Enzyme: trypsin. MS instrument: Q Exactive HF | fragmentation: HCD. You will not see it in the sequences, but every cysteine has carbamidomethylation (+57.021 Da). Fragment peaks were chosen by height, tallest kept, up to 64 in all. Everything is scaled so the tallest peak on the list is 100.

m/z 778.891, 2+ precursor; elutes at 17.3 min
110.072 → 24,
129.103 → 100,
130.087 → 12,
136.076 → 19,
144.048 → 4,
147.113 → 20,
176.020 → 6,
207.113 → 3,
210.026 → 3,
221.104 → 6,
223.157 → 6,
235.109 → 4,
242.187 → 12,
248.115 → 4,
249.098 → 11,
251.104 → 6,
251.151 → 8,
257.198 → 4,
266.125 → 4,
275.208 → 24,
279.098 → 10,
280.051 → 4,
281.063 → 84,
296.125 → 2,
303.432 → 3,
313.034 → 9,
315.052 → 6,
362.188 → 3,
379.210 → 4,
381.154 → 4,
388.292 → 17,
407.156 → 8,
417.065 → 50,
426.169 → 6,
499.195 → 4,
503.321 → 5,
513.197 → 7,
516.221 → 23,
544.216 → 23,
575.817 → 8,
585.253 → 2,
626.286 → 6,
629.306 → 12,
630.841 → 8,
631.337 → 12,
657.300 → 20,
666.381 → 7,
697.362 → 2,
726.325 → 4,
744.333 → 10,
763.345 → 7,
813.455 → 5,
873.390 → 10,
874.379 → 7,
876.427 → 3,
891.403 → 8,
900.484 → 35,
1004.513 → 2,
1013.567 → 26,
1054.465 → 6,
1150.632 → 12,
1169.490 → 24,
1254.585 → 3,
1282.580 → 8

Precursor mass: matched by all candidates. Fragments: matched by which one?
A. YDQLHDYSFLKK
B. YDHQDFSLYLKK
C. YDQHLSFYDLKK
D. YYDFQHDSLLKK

C
Count the b and y ions that match: 13 for A, 10 for B, 21 for C and 7 for D.

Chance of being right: 99%
Peak identities: {"110.072": "imm(H)", "129.103": "y1-H2O", "130.087": "y1-NH3", "136.076": "imm(Y)", "147.113": "y1", "207.113": "internal SF-CO", "223.157": "internal HL-CO", "235.109": "internal SF", "242.187": "internal LK", "251.104": "a2", "251.151": "internal HL", "257.198": "y2-H2O", "266.125": "internal QH", "275.208": "y2", "279.098": "b2", "379.210": "internal QHL", "381.154": "internal DQH", "388.292": "y3", "407.156": "b3", "426.169": "internal FYD", "503.321": "y4", "513.197": "internal SFYD", "516.221": "a4", "544.216": "b4", "575.817": "y9++", "585.253": "b9++", "629.306": "a5", "630.841": "y10-H2O++", "631.337": "y10-NH3++", "657.300": "b5", "666.381": "y5", "697.362": "y11++", "726.325": "b6-H2O", "744.333": "b6", "813.455": "y6", "873.390": "b7-H2O", "874.379": "b7-NH3", "891.403": "b7", "900.484": "y7", "1013.567": "y8", "1054.465": "b8", "1150.632": "y9", "1169.490": "b9", "1254.585": "a10", "1282.580": "b10"}